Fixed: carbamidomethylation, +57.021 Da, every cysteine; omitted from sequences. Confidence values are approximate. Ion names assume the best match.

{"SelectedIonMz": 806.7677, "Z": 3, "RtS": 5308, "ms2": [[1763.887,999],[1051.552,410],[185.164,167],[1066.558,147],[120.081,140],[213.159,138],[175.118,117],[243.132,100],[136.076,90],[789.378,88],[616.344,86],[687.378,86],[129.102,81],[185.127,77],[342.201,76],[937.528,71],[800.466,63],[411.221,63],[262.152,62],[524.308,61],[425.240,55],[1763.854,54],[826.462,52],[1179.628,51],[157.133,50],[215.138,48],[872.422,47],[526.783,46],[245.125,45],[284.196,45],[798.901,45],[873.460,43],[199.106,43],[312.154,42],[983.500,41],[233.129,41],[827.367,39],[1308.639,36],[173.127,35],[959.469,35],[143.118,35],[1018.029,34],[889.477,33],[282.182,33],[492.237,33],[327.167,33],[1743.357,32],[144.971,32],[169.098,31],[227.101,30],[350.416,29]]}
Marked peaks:
175.12 y_1 +R
616.34 y_6
687.38 y_7 +A
800.47 y_8 +L
937.53 y_9 +H
1066.56 y_10 +Q(+0.98)
1179.63 y_11 +I
1763.89 y_17
213.16 b_2 +VL
342.20 b_3 +E
524.31 b_5-H2O
185.16 a_2
157.13 internal LA-CO
169.10 internal PA
185.13 internal LA
215.14 internal LE-CO
243.13 internal LE
282.18 internal IPA
327.17 internal PASA
Possible identities:
  VLELSIPASAEQ(+0.98)IQ(+0.98)HLAGAIAER (likely, 80%)

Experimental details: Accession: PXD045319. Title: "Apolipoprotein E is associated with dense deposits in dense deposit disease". Organism of origin: Homo sapiens. Conditions of this sample: material: laser-microdissected glomeruli (FFPE kidney biopsy). The proteins had been digested by trypsin.